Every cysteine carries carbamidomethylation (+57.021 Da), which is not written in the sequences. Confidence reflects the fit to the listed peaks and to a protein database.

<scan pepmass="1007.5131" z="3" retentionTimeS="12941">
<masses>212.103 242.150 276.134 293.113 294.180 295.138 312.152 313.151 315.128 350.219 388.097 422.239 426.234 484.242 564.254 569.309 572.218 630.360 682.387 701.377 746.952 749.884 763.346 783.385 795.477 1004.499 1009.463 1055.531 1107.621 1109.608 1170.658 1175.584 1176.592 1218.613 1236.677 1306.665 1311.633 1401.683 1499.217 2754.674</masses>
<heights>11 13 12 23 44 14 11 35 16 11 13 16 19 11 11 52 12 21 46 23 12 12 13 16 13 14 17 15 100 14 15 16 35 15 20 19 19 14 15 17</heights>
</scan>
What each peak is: 242.15 internal QI | 276.13 internal FQ | 293.11 internal YE | 294.18 y2 | 295.14 internal PSQ-H2O | 313.15 internal PSQ | 315.13 internal EGQ | 422.24 y3 | 426.23 internal PSQI | 569.31 y4 | 630.36 b6 | 682.39 y5 | 795.48 y6 | 1107.62 y9 | 1175.58 b11-H2O | 1176.59 b11-NH3 | 1236.68 y10 | 1306.67 b12
Peptide: FSGPLKPMTFSIYEGQEPSQIIFQFK at M+1 (strong, 90%)
Mods: none
Chemical formula: C143H211N31O39S
Theoretical neutral mass: 3018.5201 Da
Bonds covered: 9 of 25
From protein: Cadherin-17 (CDH17, Q12864)
Location: 27-52
Observed mass: 3019.517 Da (M+1 peak)
Order not fixed by the main ion series: F1-K6, P7-I12, Y13-Q16, P18-Q20, F25-K26

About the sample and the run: The origin of the sample is Homo sapiens. Conditions of this sample: material: colon mucosa biopsy; clinical group: rheumatoid arthritis, gastrointestinal healthy; method: label-free LC-MS/MS, Q Exactive Plus, positive DDA. The protease used was trypsin. The spectra were recorded with HCD fragmentation.